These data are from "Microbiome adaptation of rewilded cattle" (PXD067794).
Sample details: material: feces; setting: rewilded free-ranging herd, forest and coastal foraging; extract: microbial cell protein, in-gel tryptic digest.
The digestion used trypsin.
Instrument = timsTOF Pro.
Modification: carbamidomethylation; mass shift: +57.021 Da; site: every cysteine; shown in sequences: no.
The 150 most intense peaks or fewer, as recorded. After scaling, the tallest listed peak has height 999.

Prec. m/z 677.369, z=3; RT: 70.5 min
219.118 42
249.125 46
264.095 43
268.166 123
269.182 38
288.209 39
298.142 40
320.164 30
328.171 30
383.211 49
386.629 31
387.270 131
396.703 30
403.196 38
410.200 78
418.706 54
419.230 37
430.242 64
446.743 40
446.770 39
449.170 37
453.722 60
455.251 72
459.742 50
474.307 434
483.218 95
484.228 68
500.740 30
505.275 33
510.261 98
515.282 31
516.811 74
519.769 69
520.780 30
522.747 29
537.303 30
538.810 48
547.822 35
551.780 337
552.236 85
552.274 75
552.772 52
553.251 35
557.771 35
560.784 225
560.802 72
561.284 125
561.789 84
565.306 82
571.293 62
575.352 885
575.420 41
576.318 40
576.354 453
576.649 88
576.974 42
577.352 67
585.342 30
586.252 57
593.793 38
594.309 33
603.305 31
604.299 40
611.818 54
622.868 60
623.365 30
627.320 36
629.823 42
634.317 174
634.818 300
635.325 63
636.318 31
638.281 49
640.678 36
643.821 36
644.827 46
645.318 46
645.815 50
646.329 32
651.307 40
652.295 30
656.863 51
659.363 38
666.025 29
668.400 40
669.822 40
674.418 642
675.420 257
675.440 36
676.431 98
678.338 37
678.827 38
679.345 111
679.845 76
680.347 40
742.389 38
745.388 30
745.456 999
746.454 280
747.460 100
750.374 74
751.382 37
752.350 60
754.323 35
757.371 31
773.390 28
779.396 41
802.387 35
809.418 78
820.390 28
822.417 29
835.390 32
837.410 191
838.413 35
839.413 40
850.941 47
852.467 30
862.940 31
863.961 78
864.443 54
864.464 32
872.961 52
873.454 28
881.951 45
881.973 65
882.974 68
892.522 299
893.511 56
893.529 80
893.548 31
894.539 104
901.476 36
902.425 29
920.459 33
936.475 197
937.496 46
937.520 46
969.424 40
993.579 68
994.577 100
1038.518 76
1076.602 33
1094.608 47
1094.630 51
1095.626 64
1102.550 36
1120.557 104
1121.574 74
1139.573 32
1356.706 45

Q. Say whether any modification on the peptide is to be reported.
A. None.

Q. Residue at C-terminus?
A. Arginine [R].

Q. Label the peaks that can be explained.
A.
mz,ion
288.21,y2 +LR
387.27,y3 +V
474.31,y4 +S
575.35,y5 +T
674.42,y6 +V
745.46,y7 +A
892.52,y8 +F
446.77,y8++
993.58,y9 +T
1094.63,y10 +T
547.82,y10++
881.97,y17++
268.17,b3 +GPL
565.31,b6 +PEA
750.37,b8 +GQ
837.41,b9 +S
936.48,b10 +V
1356.71,b14
1076.60,y10-H2O
538.81,y10-H2O++
872.96,y17-H2O++
604.30,b7-H2O
820.39,b9-NH3
1120.56,b12-H2O
537.30,a6
809.42,a9
249.13,internal TF
298.14,internal PEA
320.16,internal TFA
419.23,internal TFAV
483.22,internal PEAGQ
576.35,y5 iso1
577.35,y5 iso2
675.42,y6 iso1
746.45,y7 iso1
747.46,y7 iso2
751.38,b8 iso1
838.41,b9 iso1
893.53,y8 iso1
1095.63,y10 iso1

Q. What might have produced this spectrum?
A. GPLPEAGQSVTTFAVTSVLR - 0.99

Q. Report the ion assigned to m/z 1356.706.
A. For m/z 1356.706, the assignment is b14: the first 14 residues (GPLPEAGQSVTTFA), charge 1+.

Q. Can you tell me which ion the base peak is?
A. It is y7 at m/z 745.456: the last 7 residues (AVTSVLR), charge 1+.